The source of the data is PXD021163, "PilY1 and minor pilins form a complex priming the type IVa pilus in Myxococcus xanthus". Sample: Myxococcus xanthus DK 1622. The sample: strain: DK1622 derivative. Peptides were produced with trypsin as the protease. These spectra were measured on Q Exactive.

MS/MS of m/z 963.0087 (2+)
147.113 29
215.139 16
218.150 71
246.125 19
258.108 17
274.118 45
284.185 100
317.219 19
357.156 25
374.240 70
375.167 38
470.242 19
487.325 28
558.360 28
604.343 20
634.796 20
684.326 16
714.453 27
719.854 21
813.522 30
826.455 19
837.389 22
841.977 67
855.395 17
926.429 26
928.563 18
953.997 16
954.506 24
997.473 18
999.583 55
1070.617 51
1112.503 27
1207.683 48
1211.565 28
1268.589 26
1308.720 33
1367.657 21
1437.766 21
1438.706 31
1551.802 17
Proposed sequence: SWTLETHAADVGVALGVAK [99%]
Modifications: none; Calculated monoisotopic mass: 1924.0054 Da; Mass error: -1.3 ppm; Explained intensity: 85%; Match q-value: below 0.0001; From protein: Lipoprotein (MXAN_2903, Q1D8A9); Protein positions: 243-261; Observed mass: 1924.003 Da
Ions assigned: y1 = 147.113, internal TL = 215.139, y2 = 218.150, a2 = 246.125, internal AAD = 258.108, b2 = 274.118, y3 = 317.219, b3-H2O = 357.156, y4 = 374.240, b3 = 375.167, b4-H2O = 470.242, y5 = 487.325, y6 = 558.360, y13++ = 604.343, b12++ = 634.796, b13++ = 684.326, y8 = 714.453, b14++ = 719.854, y9 = 813.522, y17++ = 826.455, b7-H2O = 837.389, b7 = 855.395, b8 = 926.429, prec-H2O++ = 953.997, prec-NH3++ = 954.506, b9 = 997.473, y11 = 999.583, y12 = 1070.617, b10 = 1112.503, y13 = 1207.683, b11 = 1211.565, b12 = 1268.589, y14 = 1308.720, b13 = 1367.657, y15 = 1437.766, b14 = 1438.706, b15 = 1551.802